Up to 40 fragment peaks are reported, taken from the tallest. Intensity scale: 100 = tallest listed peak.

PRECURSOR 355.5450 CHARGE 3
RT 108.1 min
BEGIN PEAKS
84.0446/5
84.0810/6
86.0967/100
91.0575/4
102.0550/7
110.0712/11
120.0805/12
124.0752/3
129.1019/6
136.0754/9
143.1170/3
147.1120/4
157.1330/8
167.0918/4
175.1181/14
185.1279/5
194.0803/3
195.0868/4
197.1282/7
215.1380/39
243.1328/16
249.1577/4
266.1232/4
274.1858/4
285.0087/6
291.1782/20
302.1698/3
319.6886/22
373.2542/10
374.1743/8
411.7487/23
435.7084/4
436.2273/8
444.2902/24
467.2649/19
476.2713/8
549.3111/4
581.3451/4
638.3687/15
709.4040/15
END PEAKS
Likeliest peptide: LELAGHAVVR
Estimated probability: 0.99
Could also be: none
Calculated monoisotopic mass: 1063.6138 Da; Matched intensity: 80%; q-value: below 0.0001; Observed mass: 1063.613 Da; Residues whose order the peaks leave open: none
Fragment ions: 86.10 Imm-L/I; 215.14 a2; 444.29 y4; 411.75 y8++; 319.69 y6++; 291.18 y5++; 467.26 y9-H2O++; 243.13 b2; 638.37 y6; 709.40 y7; 175.12 y1; 110.07 Imm-H; 373.25 y3; 476.27 y9++; 157.13 int(LA-CO); 102.06 Imm-E; 84.04 Imm-E-H2O; 185.13 int(LA); 195.09 int(GH); 274.19 y2; 266.12 int(AGH); 167.09 int(GH-CO); 581.35 y5

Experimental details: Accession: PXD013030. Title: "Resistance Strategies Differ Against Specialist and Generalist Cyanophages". Sample details: organism: Synechococcus; treatment: cyanophage infection. Digestion was done with trypsin. Peptides were fragmented with HCD and the spectra were recorded on Q Exactive.